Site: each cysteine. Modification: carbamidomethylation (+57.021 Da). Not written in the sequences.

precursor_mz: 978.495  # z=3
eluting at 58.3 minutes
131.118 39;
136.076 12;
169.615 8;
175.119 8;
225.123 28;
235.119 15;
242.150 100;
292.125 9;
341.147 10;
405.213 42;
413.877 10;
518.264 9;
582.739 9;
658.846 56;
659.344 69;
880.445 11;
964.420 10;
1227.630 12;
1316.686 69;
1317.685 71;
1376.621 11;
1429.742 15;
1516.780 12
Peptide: LQYLQGDYTPHTSIPPLEEVYSVQR (fairly high, 90%)
Theoretical neutral mass: 2932.4607 Da
Matched intensity: 78%
Bond coverage: 6 of 24
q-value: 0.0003
Source protein: Unconventional myosin-X (Myo10, F8VQB6)
Position in protein: 1839-1863
Measured neutral mass: 2932.463 Da
Annotation:
136.076	Imm-Y
175.119	y1
225.123	b2-NH3
235.119	internal PH
242.150	b2
405.213	b3
658.846	y11 2+
659.344	y11 2+ isotope
880.445	y7
1316.686	y11
1317.685	y11 isotope
1516.780	y13

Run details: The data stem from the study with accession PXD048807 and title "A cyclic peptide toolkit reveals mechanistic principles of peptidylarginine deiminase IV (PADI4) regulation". The sample derives from Mus musculus. Experimental condition: strain: E14 mouse embryonic stem cells; material: cell lysate; genotype: stable expression of human PADI4; extract: cyclic peptide pull-down. Digested with trypsin. The instrument was Q Exactive, and the fragmentation method was HCD.